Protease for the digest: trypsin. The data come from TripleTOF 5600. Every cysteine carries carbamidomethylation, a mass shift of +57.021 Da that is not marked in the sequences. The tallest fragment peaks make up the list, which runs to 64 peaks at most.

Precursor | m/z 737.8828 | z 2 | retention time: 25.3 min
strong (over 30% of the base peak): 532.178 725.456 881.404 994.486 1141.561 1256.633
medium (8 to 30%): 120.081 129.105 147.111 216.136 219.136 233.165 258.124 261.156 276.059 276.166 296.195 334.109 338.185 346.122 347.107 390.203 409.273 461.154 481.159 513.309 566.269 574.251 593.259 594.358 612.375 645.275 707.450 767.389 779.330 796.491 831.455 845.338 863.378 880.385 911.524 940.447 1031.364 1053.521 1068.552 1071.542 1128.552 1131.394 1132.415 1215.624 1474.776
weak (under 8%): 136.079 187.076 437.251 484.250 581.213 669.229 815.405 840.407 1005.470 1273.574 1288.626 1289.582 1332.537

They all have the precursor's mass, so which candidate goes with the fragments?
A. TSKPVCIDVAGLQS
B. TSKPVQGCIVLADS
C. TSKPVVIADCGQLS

It's C: TSKPVVIADCGQLS. Count the b and y ions that match: 3 for A, 1 for B and 10 for C.

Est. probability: 99%
Peak identities:
ion	m/z
y2+	219.136
y8+	863.378
b5+	513.309
b6+	612.375
b7+	725.456
b8+	796.491
b9+	911.524
b10+	1071.542
b11+	1128.552
b12+	1256.633
y11-NH3+	1141.561
b6-H2O+	594.358
b7-H2O+	707.450
b10-H2O+	1053.521
internal PVV	296.195